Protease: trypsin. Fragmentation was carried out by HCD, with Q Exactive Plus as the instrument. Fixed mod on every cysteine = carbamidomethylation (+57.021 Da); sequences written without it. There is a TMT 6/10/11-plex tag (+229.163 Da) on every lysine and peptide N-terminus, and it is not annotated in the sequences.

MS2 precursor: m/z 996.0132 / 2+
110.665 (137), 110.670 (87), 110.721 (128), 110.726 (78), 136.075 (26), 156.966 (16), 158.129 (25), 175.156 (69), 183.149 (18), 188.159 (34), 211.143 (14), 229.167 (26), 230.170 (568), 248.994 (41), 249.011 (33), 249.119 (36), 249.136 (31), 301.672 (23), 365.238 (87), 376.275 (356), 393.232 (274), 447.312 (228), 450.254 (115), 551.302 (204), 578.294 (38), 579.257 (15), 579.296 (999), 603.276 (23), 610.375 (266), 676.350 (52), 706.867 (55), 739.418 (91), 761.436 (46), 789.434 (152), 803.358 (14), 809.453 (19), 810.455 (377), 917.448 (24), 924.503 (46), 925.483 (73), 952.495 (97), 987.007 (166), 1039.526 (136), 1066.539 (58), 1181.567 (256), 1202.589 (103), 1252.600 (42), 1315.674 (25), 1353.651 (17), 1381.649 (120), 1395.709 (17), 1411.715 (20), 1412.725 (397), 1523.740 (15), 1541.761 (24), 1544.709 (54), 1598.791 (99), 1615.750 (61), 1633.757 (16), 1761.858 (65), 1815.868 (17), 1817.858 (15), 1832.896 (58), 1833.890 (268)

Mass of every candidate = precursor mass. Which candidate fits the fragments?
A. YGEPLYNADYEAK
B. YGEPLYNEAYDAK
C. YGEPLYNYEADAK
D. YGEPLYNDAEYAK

The answer is D. Matches among the b and y ions: 21 for A, 19 for B, 19 for C and 25 for D.

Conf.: very strong, 99%
Peak identities: imm. Y at 136.075, int(PL-CO) at 183.149, int(PL) at 211.143, tag ion at 230.170, a1 at 365.238, y1 at 376.275, b1 at 393.232, y2 at 447.312, b2 at 450.254, a3 at 551.302, b3 at 579.296, int(PLYND) at 603.276, y3 at 610.375, b4 at 676.350, y10^2 at 706.867, y4 at 739.418, a5 at 761.436, b5 at 789.434, y5 at 810.455, a6 at 924.503, y6 at 925.483, b6 at 952.495, precursor-H2O^2 at 987.007, y7 at 1039.526, b7 at 1066.539, b8 at 1181.567, y8 at 1202.589, b9 at 1252.600, y9 at 1315.674, a10 at 1353.651, b10 at 1381.649, y10-NH3 at 1395.709, y10 at 1412.725, y11 at 1541.761, b11 at 1544.709, y12 at 1598.791, b12 at 1615.750